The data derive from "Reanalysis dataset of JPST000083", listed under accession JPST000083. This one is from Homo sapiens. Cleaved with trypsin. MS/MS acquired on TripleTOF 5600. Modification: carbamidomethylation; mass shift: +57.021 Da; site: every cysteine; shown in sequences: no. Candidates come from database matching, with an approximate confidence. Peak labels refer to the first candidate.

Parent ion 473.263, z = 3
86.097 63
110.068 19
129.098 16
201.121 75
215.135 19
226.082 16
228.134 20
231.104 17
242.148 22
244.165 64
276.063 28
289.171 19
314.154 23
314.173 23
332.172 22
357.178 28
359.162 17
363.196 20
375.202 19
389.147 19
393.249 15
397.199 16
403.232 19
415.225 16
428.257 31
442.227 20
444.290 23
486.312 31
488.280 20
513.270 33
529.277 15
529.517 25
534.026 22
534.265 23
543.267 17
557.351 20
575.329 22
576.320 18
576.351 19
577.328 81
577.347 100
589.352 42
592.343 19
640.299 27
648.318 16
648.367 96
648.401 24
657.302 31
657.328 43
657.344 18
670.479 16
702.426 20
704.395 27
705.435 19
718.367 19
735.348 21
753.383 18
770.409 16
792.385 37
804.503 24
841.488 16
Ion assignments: 86.097: L/I immonium | 289.171: y_5++ | 314.173: b_3 | 393.249: y_3 | 415.225: b_4 | 543.267: b_5 | 577.328: y_5 | 640.299: b_6-NH3 | 648.367: y_6 | 657.328: b_6 | 753.383: b_7-NH3 | 770.409: b_7
Match: LAETQNIAPSFVK
How sure: 99%
Molecular formula: C64H104N16O20 | Intensity explained: 26% | Bond coverage: 7 of 12 | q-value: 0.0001 | From protein: ATP-dependent zinc metalloprotease YME1L1 (YME1L1, Q96TA2) | Location: 225-237 | Taxon: Homo sapiens